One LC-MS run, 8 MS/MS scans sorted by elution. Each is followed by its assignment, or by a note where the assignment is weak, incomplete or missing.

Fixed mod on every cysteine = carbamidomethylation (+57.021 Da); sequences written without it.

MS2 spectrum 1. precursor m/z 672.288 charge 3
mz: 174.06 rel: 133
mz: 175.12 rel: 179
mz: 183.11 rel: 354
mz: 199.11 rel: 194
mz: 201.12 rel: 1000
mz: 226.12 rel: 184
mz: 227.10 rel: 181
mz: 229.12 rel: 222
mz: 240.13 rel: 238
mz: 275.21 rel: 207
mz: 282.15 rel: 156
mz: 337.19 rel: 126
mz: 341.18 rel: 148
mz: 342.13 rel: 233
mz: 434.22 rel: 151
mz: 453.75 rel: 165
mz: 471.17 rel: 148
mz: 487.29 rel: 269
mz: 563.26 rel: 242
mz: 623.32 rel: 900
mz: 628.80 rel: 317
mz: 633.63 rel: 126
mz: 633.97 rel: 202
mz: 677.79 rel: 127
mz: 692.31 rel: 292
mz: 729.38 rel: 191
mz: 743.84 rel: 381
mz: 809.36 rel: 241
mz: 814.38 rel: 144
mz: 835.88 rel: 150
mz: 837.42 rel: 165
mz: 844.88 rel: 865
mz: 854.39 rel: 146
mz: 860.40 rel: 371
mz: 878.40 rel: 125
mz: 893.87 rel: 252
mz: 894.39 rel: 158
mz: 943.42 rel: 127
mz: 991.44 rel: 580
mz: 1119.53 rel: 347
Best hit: EVAMTEHKMS(ph)VEEVCR, probability 0.99
Peaks accounted for:
mz: 174.06 rel: 133 id: unknown
mz: 175.12 rel: 179 id: y1
mz: 183.11 rel: 354 id: unknown
mz: 199.11 rel: 194 id: unknown
mz: 201.12 rel: 1000 id: a2
mz: 226.12 rel: 184 id: unknown
mz: 227.10 rel: 181 id: unknown
mz: 229.12 rel: 222 id: b2
mz: 240.13 rel: 238 id: unknown
mz: 275.21 rel: 207 id: unknown
mz: 282.15 rel: 156 id: b3-H2O
mz: 337.19 rel: 126 id: unknown
mz: 341.18 rel: 148 id: unknown
mz: 342.13 rel: 233 id: unknown
mz: 434.22 rel: 151 id: y3
mz: 453.75 rel: 165 id: unknown
mz: 471.17 rel: 148 id: y7-NH3²⁺
mz: 487.29 rel: 269 id: unknown
mz: 563.26 rel: 242 id: y4
mz: 623.32 rel: 900 id: unknown
mz: 628.80 rel: 317 id: y10-H3PO4²⁺
mz: 633.63 rel: 126 id: unknown
mz: 633.97 rel: 202 id: unknown
mz: 677.79 rel: 127 id: y10²⁺
mz: 692.31 rel: 292 id: y5
mz: 729.38 rel: 191 id: unknown
mz: 743.84 rel: 381 id: y12-H3PO4²⁺
mz: 809.36 rel: 241 id: y13-H3PO4²⁺
mz: 814.38 rel: 144 id: unknown
mz: 835.88 rel: 150 id: unknown
mz: 837.42 rel: 165 id: unknown
mz: 844.88 rel: 865 id: y14-H3PO4²⁺
mz: 854.39 rel: 146 id: unknown
mz: 860.40 rel: 371 id: y7-H3PO4
mz: 878.40 rel: 125 id: unknown
mz: 893.87 rel: 252 id: y14²⁺
mz: 894.39 rel: 158 id: unknown
mz: 943.42 rel: 127 id: unknown
mz: 991.44 rel: 580 id: y8-H3PO4
mz: 1119.53 rel: 347 id: y9-H3PO4

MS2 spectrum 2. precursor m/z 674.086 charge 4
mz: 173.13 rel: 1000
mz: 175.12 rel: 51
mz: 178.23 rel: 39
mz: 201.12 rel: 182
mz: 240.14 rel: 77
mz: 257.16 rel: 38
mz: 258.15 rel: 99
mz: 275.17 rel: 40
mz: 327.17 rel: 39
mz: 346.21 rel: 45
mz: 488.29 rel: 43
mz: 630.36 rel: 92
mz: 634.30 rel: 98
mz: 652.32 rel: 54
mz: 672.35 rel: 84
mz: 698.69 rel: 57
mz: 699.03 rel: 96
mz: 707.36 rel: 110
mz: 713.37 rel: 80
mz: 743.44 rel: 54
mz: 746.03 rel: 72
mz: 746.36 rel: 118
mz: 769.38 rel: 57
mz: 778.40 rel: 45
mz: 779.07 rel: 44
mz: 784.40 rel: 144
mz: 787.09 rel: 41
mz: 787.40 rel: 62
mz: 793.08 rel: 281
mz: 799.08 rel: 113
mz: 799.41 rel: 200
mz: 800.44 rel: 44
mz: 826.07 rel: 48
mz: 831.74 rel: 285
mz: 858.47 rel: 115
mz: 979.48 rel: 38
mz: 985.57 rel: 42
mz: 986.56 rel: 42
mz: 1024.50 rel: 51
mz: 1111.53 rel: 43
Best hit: SIGSLPEREPSAS(ph)TSQKDLAAAAAQK, probability 0.20; SIGS(ph)LPEREPSASTSQKDLAAAAAQK, probability 0.20; SIGSLPEREPS(ph)ASTSQKDLAAAAAQK, probability 0.20; SIGSLPEREPSASTS(ph)QKDLAAAAAQK, probability 0.15
The peaks do not settle the modification site.
Peaks accounted for for the first candidate:
mz: 173.13 rel: 1000 id: a2
mz: 175.12 rel: 51 id: unknown
mz: 178.23 rel: 39 id: unknown
mz: 201.12 rel: 182 id: b2
mz: 240.14 rel: 77 id: b3-H2O
mz: 257.16 rel: 38 id: y2-H2O
mz: 258.15 rel: 99 id: b3
mz: 275.17 rel: 40 id: y2
mz: 327.17 rel: 39 id: b4-H2O
mz: 346.21 rel: 45 id: y3
mz: 488.29 rel: 43 id: y5
mz: 630.36 rel: 92 id: y7
mz: 634.30 rel: 98 id: unknown
mz: 652.32 rel: 54 id: unknown
mz: 672.35 rel: 84 id: unknown
mz: 698.69 rel: 57 id: unknown
mz: 699.03 rel: 96 id: unknown
mz: 707.36 rel: 110 id: unknown
mz: 713.37 rel: 80 id: unknown
mz: 743.44 rel: 54 id: y8
mz: 746.03 rel: 72 id: y21³⁺
mz: 746.36 rel: 118 id: y21³⁺ 13C
mz: 769.38 rel: 57 id: unknown
mz: 778.40 rel: 45 id: unknown
mz: 779.07 rel: 44 id: unknown
mz: 784.40 rel: 144 id: unknown
mz: 787.09 rel: 41 id: unknown
mz: 787.40 rel: 62 id: unknown
mz: 793.08 rel: 281 id: unknown
mz: 799.08 rel: 113 id: unknown
mz: 799.41 rel: 200 id: unknown
mz: 800.44 rel: 44 id: unknown
mz: 826.07 rel: 48 id: unknown
mz: 831.74 rel: 285 id: y24³⁺
mz: 858.47 rel: 115 id: y9
mz: 979.48 rel: 38 id: unknown
mz: 985.57 rel: 42 id: unknown
mz: 986.56 rel: 42 id: y10
mz: 1024.50 rel: 51 id: unknown
mz: 1111.53 rel: 43 id: unknown

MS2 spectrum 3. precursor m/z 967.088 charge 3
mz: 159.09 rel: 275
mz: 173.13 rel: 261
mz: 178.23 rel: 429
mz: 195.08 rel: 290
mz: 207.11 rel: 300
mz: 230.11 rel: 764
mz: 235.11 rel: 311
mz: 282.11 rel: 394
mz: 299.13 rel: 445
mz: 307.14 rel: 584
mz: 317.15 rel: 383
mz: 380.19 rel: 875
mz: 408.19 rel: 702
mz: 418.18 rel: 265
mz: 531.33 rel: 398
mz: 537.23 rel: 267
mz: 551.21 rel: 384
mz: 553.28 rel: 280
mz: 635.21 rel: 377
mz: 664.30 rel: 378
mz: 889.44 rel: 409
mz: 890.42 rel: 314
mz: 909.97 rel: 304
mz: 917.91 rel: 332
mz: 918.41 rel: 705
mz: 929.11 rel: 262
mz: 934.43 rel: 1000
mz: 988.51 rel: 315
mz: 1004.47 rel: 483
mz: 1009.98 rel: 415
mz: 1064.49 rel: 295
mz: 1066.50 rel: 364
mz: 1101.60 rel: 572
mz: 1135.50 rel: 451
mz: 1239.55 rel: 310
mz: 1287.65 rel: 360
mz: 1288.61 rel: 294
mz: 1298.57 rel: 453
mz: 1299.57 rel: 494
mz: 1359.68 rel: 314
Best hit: SAS(ph)PDDDLGSSNWEAADLGNEERKQK, probability 0.40; S(ph)ASPDDDLGSSNWEAADLGNEERKQK, probability 0.15
The peaks do not settle the modification site.
Peaks accounted for for the first candidate:
mz: 159.09 rel: 275 id: imm W
mz: 173.13 rel: 261 id: unknown
mz: 178.23 rel: 429 id: unknown
mz: 195.08 rel: 290 id: unknown
mz: 207.11 rel: 300 id: unknown
mz: 230.11 rel: 764 id: unknown
mz: 235.11 rel: 311 id: unknown
mz: 282.11 rel: 394 id: unknown
mz: 299.13 rel: 445 id: unknown
mz: 307.14 rel: 584 id: unknown
mz: 317.15 rel: 383 id: unknown
mz: 380.19 rel: 875 id: unknown
mz: 408.19 rel: 702 id: unknown
mz: 418.18 rel: 265 id: unknown
mz: 531.33 rel: 398 id: unknown
mz: 537.23 rel: 267 id: unknown
mz: 551.21 rel: 384 id: unknown
mz: 553.28 rel: 280 id: unknown
mz: 635.21 rel: 377 id: unknown
mz: 664.30 rel: 378 id: unknown
mz: 889.44 rel: 409 id: unknown
mz: 890.42 rel: 314 id: unknown
mz: 909.97 rel: 304 id: unknown
mz: 917.91 rel: 332 id: unknown
mz: 918.41 rel: 705 id: unknown
mz: 929.11 rel: 262 id: unknown
mz: 934.43 rel: 1000 id: p-H3PO4³⁺
mz: 988.51 rel: 315 id: y8
mz: 1004.47 rel: 483 id: unknown
mz: 1009.98 rel: 415 id: y18²⁺
mz: 1064.49 rel: 295 id: unknown
mz: 1066.50 rel: 364 id: y19²⁺
mz: 1101.60 rel: 572 id: y9
mz: 1135.50 rel: 451 id: unknown
mz: 1239.55 rel: 310 id: unknown
mz: 1287.65 rel: 360 id: y11
mz: 1288.61 rel: 294 id: unknown
mz: 1298.57 rel: 453 id: unknown
mz: 1299.57 rel: 494 id: unknown
mz: 1359.68 rel: 314 id: unknown

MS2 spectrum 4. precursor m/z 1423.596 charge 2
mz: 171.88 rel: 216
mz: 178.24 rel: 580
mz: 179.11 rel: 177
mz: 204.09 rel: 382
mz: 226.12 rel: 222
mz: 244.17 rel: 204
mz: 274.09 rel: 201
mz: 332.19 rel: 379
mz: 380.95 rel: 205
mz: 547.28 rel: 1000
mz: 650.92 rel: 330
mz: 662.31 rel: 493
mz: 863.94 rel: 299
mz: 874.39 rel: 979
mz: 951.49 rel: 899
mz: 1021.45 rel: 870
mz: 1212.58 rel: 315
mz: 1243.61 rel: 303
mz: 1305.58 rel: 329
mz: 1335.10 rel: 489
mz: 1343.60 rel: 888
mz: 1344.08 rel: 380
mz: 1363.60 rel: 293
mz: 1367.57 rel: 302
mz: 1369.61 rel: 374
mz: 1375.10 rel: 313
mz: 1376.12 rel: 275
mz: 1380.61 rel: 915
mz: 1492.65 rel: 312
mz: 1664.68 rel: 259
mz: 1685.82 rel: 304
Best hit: M(ox)GQAGSTISNS(ph)HAQPFDFPDDSQNAK, probability 0.25; M(ox)GQAGSTIS(ph)NSHAQPFDFPDDSQNAK, probability 0.15; M(ox)GQAGS(ph)TISNSHAQPFDFPDDSQNAK, probability 0.10; M(ox)GQAGST(ph)ISNSHAQPFDFPDDSQNAK, probability 0.05
The peaks do not settle the modification site.
Peaks accounted for for the first candidate:
mz: 171.88 rel: 216 id: unknown
mz: 178.24 rel: 580 id: unknown
mz: 179.11 rel: 177 id: unknown
mz: 204.09 rel: 382 id: unknown
mz: 226.12 rel: 222 id: unknown
mz: 244.17 rel: 204 id: unknown
mz: 274.09 rel: 201 id: unknown
mz: 332.19 rel: 379 id: y3
mz: 380.95 rel: 205 id: unknown
mz: 547.28 rel: 1000 id: y5
mz: 650.92 rel: 330 id: unknown
mz: 662.31 rel: 493 id: y6
mz: 863.94 rel: 299 id: unknown
mz: 874.39 rel: 979 id: y8
mz: 951.49 rel: 899 id: unknown
mz: 1021.45 rel: 870 id: y9
mz: 1212.58 rel: 315 id: unknown
mz: 1243.61 rel: 303 id: unknown
mz: 1305.58 rel: 329 id: unknown
mz: 1335.10 rel: 489 id: unknown
mz: 1343.60 rel: 888 id: unknown
mz: 1344.08 rel: 380 id: unknown
mz: 1363.60 rel: 293 id: unknown
mz: 1367.57 rel: 302 id: unknown
mz: 1369.61 rel: 374 id: unknown
mz: 1375.10 rel: 313 id: unknown
mz: 1376.12 rel: 275 id: unknown
mz: 1380.61 rel: 915 id: y12
mz: 1492.65 rel: 312 id: unknown
mz: 1664.68 rel: 259 id: unknown
mz: 1685.82 rel: 304 id: unknown

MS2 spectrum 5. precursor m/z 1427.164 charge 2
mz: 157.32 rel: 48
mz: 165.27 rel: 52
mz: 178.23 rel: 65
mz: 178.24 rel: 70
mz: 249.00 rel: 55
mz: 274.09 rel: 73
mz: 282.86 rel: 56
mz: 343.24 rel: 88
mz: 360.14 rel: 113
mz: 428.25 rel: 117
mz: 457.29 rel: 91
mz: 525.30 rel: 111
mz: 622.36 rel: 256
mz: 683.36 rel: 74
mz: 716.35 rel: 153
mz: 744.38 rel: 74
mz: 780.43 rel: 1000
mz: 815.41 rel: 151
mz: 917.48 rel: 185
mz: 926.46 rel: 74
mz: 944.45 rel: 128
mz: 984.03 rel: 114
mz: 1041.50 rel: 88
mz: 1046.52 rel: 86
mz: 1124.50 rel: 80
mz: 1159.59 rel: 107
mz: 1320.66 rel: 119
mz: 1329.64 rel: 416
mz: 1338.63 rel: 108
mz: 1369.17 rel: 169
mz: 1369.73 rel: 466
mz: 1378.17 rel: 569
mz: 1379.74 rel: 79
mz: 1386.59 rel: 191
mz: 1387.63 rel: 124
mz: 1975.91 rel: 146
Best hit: KTEEVEVES(ph)EEDPILEHPPENPVK, probability 0.90
Peaks accounted for:
mz: 157.32 rel: 48 id: unknown
mz: 165.27 rel: 52 id: unknown
mz: 178.23 rel: 65 id: unknown
mz: 178.24 rel: 70 id: unknown
mz: 249.00 rel: 55 id: unknown
mz: 274.09 rel: 73 id: unknown
mz: 282.86 rel: 56 id: unknown
mz: 343.24 rel: 88 id: y3
mz: 360.14 rel: 113 id: int. TEE
mz: 428.25 rel: 117 id: unknown
mz: 457.29 rel: 91 id: unknown
mz: 525.30 rel: 111 id: unknown
mz: 622.36 rel: 256 id: unknown
mz: 683.36 rel: 74 id: y6
mz: 716.35 rel: 153 id: b6
mz: 744.38 rel: 74 id: unknown
mz: 780.43 rel: 1000 id: y7
mz: 815.41 rel: 151 id: b7
mz: 917.48 rel: 185 id: y8
mz: 926.46 rel: 74 id: b8-H2O
mz: 944.45 rel: 128 id: b8
mz: 984.03 rel: 114 id: unknown
mz: 1041.50 rel: 88 id: unknown
mz: 1046.52 rel: 86 id: y9
mz: 1124.50 rel: 80 id: unknown
mz: 1159.59 rel: 107 id: y10
mz: 1320.66 rel: 119 id: unknown
mz: 1329.64 rel: 416 id: unknown
mz: 1338.63 rel: 108 id: unknown
mz: 1369.17 rel: 169 id: unknown
mz: 1369.73 rel: 466 id: y12
mz: 1378.17 rel: 569 id: p-H3PO4²⁺
mz: 1379.74 rel: 79 id: unknown
mz: 1386.59 rel: 191 id: b12-H3PO4
mz: 1387.63 rel: 124 id: unknown
mz: 1975.91 rel: 146 id: b17-H3PO4

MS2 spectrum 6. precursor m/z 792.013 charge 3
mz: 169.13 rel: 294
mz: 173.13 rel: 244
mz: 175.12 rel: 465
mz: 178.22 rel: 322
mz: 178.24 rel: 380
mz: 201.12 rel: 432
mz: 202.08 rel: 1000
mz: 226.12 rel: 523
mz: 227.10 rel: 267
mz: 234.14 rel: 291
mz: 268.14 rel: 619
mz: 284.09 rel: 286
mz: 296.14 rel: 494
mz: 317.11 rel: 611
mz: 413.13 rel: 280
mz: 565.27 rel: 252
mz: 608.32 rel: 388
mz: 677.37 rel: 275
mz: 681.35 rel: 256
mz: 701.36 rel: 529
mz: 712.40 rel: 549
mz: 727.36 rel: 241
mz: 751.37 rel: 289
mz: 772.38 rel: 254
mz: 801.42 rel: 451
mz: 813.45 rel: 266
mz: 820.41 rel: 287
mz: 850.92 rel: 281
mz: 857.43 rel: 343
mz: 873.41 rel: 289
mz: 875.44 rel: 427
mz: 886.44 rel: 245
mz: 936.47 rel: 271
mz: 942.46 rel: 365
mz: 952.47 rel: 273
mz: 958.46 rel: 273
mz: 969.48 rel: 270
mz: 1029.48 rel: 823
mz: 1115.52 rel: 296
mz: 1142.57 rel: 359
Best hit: NSDLFT(ph)VLSRSSS(ph)PDLSSSSK, probability 0.20; NSDLFTVLSRSS(ph)S(ph)PDLSSSSK, probability 0.15; NSDLFTVLSRS(ph)SS(ph)PDLSSSSK, probability 0.15; NSDLFTVLS(ph)RSSS(ph)PDLSSSSK, probability 0.10
The peaks do not settle the modification site.
Peaks accounted for for the first candidate:
mz: 169.13 rel: 294 id: unknown
mz: 173.13 rel: 244 id: unknown
mz: 175.12 rel: 465 id: unknown
mz: 178.22 rel: 322 id: unknown
mz: 178.24 rel: 380 id: unknown
mz: 201.12 rel: 432 id: unknown
mz: 202.08 rel: 1000 id: b2
mz: 226.12 rel: 523 id: unknown
mz: 227.10 rel: 267 id: unknown
mz: 234.14 rel: 291 id: y2
mz: 268.14 rel: 619 id: unknown
mz: 284.09 rel: 286 id: unknown
mz: 296.14 rel: 494 id: unknown
mz: 317.11 rel: 611 id: b3
mz: 413.13 rel: 280 id: unknown
mz: 565.27 rel: 252 id: unknown
mz: 608.32 rel: 388 id: y6
mz: 677.37 rel: 275 id: unknown
mz: 681.35 rel: 256 id: unknown
mz: 701.36 rel: 529 id: unknown
mz: 712.40 rel: 549 id: unknown
mz: 727.36 rel: 241 id: unknown
mz: 751.37 rel: 289 id: unknown
mz: 772.38 rel: 254 id: unknown
mz: 801.42 rel: 451 id: unknown
mz: 813.45 rel: 266 id: unknown
mz: 820.41 rel: 287 id: y8
mz: 850.92 rel: 281 id: unknown
mz: 857.43 rel: 343 id: unknown
mz: 873.41 rel: 289 id: unknown
mz: 875.44 rel: 427 id: unknown
mz: 886.44 rel: 245 id: unknown
mz: 936.47 rel: 271 id: unknown
mz: 942.46 rel: 365 id: unknown
mz: 952.47 rel: 273 id: unknown
mz: 958.46 rel: 273 id: unknown
mz: 969.48 rel: 270 id: unknown
mz: 1029.48 rel: 823 id: y18²⁺
mz: 1115.52 rel: 296 id: unknown
mz: 1142.57 rel: 359 id: unknown

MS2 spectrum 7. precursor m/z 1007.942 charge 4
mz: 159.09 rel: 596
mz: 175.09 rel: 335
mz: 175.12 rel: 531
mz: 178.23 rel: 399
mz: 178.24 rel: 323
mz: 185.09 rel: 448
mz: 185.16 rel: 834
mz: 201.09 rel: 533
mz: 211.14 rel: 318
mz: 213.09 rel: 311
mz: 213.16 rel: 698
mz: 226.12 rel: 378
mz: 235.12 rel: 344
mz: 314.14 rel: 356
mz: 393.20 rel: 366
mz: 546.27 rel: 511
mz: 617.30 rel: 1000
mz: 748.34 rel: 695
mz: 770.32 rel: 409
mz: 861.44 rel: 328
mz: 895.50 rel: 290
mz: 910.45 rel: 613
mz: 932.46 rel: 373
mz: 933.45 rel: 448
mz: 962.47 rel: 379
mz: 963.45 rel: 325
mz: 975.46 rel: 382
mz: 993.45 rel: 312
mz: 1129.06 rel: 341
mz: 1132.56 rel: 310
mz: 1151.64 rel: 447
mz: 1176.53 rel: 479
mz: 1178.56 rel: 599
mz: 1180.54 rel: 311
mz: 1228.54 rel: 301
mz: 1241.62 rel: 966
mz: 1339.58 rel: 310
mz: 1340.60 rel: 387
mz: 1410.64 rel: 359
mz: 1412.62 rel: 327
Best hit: LVVPNKGYS(ph)SLDQS(ph)PDEKPLVALDTDSDDDFDMSR, probability 0.15; LVVPNKGYSS(ph)LDQS(ph)PDEKPLVALDTDSDDDFDMSR, probability 0.10; LVVPNKGY(ph)SSLDQS(ph)PDEKPLVALDTDSDDDFDMSR, probability 0.05; LVVPNKGYS(ph)S(ph)LDQSPDEKPLVALDTDSDDDFDMSR, probability 0.05
The peaks do not settle the modification site.
Peaks accounted for for the first candidate:
mz: 159.09 rel: 596 id: unknown
mz: 175.09 rel: 335 id: unknown
mz: 175.12 rel: 531 id: y1
mz: 178.23 rel: 399 id: unknown
mz: 178.24 rel: 323 id: unknown
mz: 185.09 rel: 448 id: unknown
mz: 185.16 rel: 834 id: a2
mz: 201.09 rel: 533 id: unknown
mz: 211.14 rel: 318 id: unknown
mz: 213.09 rel: 311 id: unknown
mz: 213.16 rel: 698 id: b2
mz: 226.12 rel: 378 id: unknown
mz: 235.12 rel: 344 id: unknown
mz: 314.14 rel: 356 id: unknown
mz: 393.20 rel: 366 id: y3
mz: 546.27 rel: 511 id: unknown
mz: 617.30 rel: 1000 id: unknown
mz: 748.34 rel: 695 id: unknown
mz: 770.32 rel: 409 id: y6
mz: 861.44 rel: 328 id: unknown
mz: 895.50 rel: 290 id: unknown
mz: 910.45 rel: 613 id: unknown
mz: 932.46 rel: 373 id: unknown
mz: 933.45 rel: 448 id: unknown
mz: 962.47 rel: 379 id: unknown
mz: 963.45 rel: 325 id: unknown
mz: 975.46 rel: 382 id: unknown
mz: 993.45 rel: 312 id: unknown
mz: 1129.06 rel: 341 id: unknown
mz: 1132.56 rel: 310 id: unknown
mz: 1151.64 rel: 447 id: unknown
mz: 1176.53 rel: 479 id: unknown
mz: 1178.56 rel: 599 id: unknown
mz: 1180.54 rel: 311 id: unknown
mz: 1228.54 rel: 301 id: unknown
mz: 1241.62 rel: 966 id: unknown
mz: 1339.58 rel: 310 id: unknown
mz: 1340.60 rel: 387 id: unknown
mz: 1410.64 rel: 359 id: unknown
mz: 1412.62 rel: 327 id: unknown

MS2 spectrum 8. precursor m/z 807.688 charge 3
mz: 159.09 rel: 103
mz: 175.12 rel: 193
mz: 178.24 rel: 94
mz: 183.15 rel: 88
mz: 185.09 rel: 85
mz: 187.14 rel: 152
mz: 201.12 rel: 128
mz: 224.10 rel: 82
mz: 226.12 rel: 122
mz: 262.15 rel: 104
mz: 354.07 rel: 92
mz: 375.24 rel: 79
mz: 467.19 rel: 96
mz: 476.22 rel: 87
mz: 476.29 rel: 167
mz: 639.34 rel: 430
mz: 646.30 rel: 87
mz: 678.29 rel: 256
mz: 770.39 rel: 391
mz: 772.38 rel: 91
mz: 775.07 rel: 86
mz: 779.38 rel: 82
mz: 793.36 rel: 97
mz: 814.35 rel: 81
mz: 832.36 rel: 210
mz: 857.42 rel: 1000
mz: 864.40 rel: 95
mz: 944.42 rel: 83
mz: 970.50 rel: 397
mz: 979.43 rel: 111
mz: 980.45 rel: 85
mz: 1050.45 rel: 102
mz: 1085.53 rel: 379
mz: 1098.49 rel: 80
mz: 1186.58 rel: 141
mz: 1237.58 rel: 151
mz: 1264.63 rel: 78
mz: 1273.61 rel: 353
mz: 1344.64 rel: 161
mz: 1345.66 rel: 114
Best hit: DAS(ph)PGGPGGPGFASTDISMYTLSR, probability 0.99
Peaks accounted for:
mz: 159.09 rel: 103 id: unknown
mz: 175.12 rel: 193 id: y1
mz: 178.24 rel: 94 id: unknown
mz: 183.15 rel: 88 id: unknown
mz: 185.09 rel: 85 id: unknown
mz: 187.14 rel: 152 id: unknown
mz: 201.12 rel: 128 id: int. IS
mz: 224.10 rel: 82 id: unknown
mz: 226.12 rel: 122 id: unknown
mz: 262.15 rel: 104 id: y2
mz: 354.07 rel: 92 id: b3
mz: 375.24 rel: 79 id: y3
mz: 467.19 rel: 96 id: b6-H3PO4
mz: 476.22 rel: 87 id: unknown
mz: 476.29 rel: 167 id: y4
mz: 639.34 rel: 430 id: y5
mz: 646.30 rel: 87 id: unknown
mz: 678.29 rel: 256 id: b9-H3PO4
mz: 770.39 rel: 391 id: y6
mz: 772.38 rel: 91 id: unknown
mz: 775.07 rel: 86 id: unknown
mz: 779.38 rel: 82 id: unknown
mz: 793.36 rel: 97 id: unknown
mz: 814.35 rel: 81 id: unknown
mz: 832.36 rel: 210 id: b11-H3PO4
mz: 857.42 rel: 1000 id: y7
mz: 864.40 rel: 95 id: unknown
mz: 944.42 rel: 83 id: unknown
mz: 970.50 rel: 397 id: y8
mz: 979.43 rel: 111 id: b12-H3PO4
mz: 980.45 rel: 85 id: unknown
mz: 1050.45 rel: 102 id: unknown
mz: 1085.53 rel: 379 id: y9
mz: 1098.49 rel: 80 id: unknown
mz: 1186.58 rel: 141 id: y10
mz: 1237.58 rel: 151 id: unknown
mz: 1264.63 rel: 78 id: unknown
mz: 1273.61 rel: 353 id: y11
mz: 1344.64 rel: 161 id: y12
mz: 1345.66 rel: 114 id: unknown

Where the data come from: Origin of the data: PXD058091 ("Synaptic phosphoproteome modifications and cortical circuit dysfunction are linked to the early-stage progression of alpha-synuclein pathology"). In terms of species, the sample is from Mus musculus. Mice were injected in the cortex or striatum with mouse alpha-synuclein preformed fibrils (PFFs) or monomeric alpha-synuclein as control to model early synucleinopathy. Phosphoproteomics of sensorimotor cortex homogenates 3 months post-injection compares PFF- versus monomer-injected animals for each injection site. Digested with trypsin. The fragmentation method was HCD, and the measurements were made on Orbitrap Fusion Lumos.